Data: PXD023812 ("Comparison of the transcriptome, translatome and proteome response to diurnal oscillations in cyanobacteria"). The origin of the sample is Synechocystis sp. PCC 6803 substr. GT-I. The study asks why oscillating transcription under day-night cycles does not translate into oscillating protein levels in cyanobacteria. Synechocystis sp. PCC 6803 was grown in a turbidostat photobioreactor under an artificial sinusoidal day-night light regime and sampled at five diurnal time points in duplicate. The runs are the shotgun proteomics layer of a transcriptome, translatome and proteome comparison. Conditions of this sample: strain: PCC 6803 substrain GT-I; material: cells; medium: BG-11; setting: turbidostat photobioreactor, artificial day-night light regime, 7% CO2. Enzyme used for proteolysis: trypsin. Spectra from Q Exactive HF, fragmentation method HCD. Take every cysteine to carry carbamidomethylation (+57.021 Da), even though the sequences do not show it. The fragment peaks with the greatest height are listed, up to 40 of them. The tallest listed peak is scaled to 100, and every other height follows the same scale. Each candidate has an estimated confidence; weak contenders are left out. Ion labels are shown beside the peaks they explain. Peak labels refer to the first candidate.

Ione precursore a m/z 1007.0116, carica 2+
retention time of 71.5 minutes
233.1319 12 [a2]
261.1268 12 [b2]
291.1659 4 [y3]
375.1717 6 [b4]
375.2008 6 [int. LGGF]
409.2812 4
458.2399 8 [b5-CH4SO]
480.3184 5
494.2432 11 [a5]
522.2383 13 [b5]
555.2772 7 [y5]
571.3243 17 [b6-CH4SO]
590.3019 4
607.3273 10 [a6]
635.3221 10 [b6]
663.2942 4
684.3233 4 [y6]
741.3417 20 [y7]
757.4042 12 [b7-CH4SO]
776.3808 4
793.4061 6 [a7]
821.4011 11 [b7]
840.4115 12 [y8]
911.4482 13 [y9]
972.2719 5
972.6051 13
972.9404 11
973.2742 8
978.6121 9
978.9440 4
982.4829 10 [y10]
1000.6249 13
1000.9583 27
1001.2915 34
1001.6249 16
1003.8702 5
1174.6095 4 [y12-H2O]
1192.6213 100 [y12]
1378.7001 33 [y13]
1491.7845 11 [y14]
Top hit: M(ox)LGGFLWPLAAVGEYTSGK [99%]
Modified residues: oxidation on M1
Elemental formula: C94H141N21O26S
Mass error: +0.5 ppm
Explained intensity: 68%
Bonds covered: 12 of 18
Source protein: Photosystem I reaction center subunit III (psaF, P29256)
Protein positions: 134-152
Taxon: Synechocystis sp.
Neutral mass: 2012.009 Da